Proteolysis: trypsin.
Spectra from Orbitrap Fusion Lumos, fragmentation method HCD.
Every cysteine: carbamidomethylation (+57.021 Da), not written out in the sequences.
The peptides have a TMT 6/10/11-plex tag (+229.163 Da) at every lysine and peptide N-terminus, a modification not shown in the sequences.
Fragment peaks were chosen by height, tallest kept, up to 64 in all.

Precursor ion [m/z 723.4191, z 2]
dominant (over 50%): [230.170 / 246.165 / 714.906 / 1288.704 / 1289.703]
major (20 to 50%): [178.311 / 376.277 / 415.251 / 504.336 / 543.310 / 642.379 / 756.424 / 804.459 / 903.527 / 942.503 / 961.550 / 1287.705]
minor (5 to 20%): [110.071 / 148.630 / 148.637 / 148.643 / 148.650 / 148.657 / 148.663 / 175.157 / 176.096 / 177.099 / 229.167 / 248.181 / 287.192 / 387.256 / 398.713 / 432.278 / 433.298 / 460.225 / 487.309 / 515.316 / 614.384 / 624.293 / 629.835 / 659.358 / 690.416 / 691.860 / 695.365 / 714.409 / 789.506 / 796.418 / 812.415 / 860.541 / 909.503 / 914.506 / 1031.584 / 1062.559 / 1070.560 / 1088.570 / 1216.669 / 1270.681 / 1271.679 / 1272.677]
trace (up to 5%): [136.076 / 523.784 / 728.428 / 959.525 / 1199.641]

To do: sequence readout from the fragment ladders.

Precursor neutral mass is 1444.824 Da (m/z 723.4191, charge state 2+).

The y ladder begins at 19.018 (water plus a proton) and is read from the C-terminus:
y1 376.277: +357.259 = K(+229.16)
y2 504.336: +128.059 = Q
y3 690.416: +186.080 = W
y4 804.459: +114.043 = N
y5 903.527: +99.068 = V
y6 1031.584: +128.057 = Q
Subtract the last y ion from the whole peptide (MH+): 414.25 = a gap (could be A + N, or G + Q, after taking off the terminal +229.16, in either order)

b series, N-terminal residue first, counted from a proton (1.007):
b1 287.192: +286.185 = G with the terminal +229.16
b2 415.251: +128.059 = Q
b3 543.310: +128.059 = Q
b4 642.379: +99.069 = V
b5 756.424: +114.045 = N
b6 942.503: +186.079 = W
b7 1070.560: +128.057 = Q
How far from the last b ion to MH+ minus water? 357.26 = K(+229.16)

Result: GQQVNWQK, 1444.819 Da (calculated).

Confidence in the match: high
Labelled peaks:
230.170  cleaved tag
287.192  b1+
376.277  y1+
387.256  a2+
415.251  b2+
487.309  y2-NH3+
504.336  y2+
515.316  a3+
543.310  b3+
614.384  a4+
642.379  b4+
690.416  y3+
714.409  p-H2O++
714.906  p-NH3++
728.428  a5+
756.424  b5+
804.459  y4+
903.527  y5+
914.506  a6+
942.503  b6+
1031.584  y6+
1070.560  b7+